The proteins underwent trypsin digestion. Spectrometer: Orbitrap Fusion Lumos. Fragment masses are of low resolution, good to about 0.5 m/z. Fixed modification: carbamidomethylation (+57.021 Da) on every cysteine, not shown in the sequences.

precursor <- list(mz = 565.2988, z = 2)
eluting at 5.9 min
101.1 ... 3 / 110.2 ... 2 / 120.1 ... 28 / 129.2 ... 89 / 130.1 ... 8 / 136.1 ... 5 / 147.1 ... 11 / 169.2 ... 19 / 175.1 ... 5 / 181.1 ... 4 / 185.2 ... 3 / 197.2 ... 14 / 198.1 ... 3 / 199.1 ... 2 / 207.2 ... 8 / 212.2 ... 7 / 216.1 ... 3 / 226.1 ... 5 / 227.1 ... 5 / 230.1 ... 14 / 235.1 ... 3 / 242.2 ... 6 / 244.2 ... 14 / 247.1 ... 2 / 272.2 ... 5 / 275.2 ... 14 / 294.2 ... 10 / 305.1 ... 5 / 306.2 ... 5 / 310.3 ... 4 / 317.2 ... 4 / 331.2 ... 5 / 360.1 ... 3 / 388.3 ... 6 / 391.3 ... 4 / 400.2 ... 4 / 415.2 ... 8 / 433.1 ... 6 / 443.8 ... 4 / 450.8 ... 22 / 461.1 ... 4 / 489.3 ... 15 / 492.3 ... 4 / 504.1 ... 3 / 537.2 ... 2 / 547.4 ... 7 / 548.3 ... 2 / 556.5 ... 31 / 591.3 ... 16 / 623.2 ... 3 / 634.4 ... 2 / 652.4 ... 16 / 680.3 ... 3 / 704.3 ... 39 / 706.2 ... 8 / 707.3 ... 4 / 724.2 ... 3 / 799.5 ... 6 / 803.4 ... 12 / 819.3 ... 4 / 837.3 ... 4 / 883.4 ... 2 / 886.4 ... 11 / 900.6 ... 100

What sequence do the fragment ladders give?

Precursor: m/z 565.2988; charge: 2+; neutral mass: 1128.583 Da.

y-ion ladder, read starting at the C-terminus, from H2O plus a proton (19.018):
y1 147.1: +128.1 = K/Q
y2 275.2: +128.1 = K/Q
y3 388.3: +113.1 = L/I
y4 489.3: +101.0 = T
y5 652.4: +163.1 = Y
y6 799.5: +147.1 = F
y7 886.4: +86.9 = S
Beyond the last y ion, up to the whole peptide (MH+): 243.2 = a gap (could be D + K/Q, or E + N, or G + W, or R + S, in either order)

For the b series, read from the N-terminus and start from a proton (1.007):
b2 244.2: +243.2 = a gap (could be D + K/Q, or E + N, or G + W, or R + S, in either order)
b3 331.2: +87.0 = S

Partial sequence: (243.2 Da)SFYTL(K/Q)(K/Q). Any L could be I.

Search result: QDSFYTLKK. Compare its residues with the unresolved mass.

QD weighs 243.086, for the gap of 243.2.
The peptide's calculated mass is 1128.582 Da.

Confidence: confident
Fragment annotation: a1 = 101.1, immonium F = 120.1, y1-H2O = 129.2, immonium Y = 136.1, y1 = 147.1, a2 = 216.1, b2-H2O = 226.1, b2 = 244.2, y2 = 275.2, b3 = 331.2, y3 = 388.3, y6^2+ = 400.2, y7^2+ = 443.8, b4-NH3 = 461.1, y4 = 489.3, parent-H2O^2+ = 556.5, b5-H2O = 623.2, y5-H2O = 634.4, y5 = 652.4, b6-H2O = 724.2, y6 = 799.5, b7-H2O = 837.3, y7 = 886.4